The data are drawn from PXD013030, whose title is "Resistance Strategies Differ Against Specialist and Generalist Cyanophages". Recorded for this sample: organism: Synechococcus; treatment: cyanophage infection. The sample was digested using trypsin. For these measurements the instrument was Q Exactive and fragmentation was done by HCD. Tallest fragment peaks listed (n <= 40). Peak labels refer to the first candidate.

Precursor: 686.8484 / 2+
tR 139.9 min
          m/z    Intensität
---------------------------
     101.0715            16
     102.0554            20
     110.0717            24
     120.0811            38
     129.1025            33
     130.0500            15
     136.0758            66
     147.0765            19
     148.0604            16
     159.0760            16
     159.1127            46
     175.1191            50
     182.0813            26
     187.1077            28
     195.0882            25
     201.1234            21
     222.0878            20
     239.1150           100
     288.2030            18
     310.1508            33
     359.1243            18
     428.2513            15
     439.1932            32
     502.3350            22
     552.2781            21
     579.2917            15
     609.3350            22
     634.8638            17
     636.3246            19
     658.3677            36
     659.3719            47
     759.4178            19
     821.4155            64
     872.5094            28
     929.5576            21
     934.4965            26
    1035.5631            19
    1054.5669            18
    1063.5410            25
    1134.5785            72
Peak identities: y1 = 175.1191; y5 = 609.3350; y7 = 821.4155; y8 = 934.4965; y9 = 1063.5410; y10 = 1134.5785; y11++ = 636.3246; b2 = 239.1150; b3 = 310.1508; b4 = 439.1932; b5 = 552.2781; int(IS) = 201.1234; E immonium = 102.0554; H immonium = 110.0717; F immonium = 120.0811
First choice: THAELPDFISSR - 0.99
Modified residues: none
Calculated mass: 1371.6783 Da
Precursor mass error: +2.9 ppm
Backbone bonds with an ion: 7 of 11
Precursor neutral mass: 1371.682 Da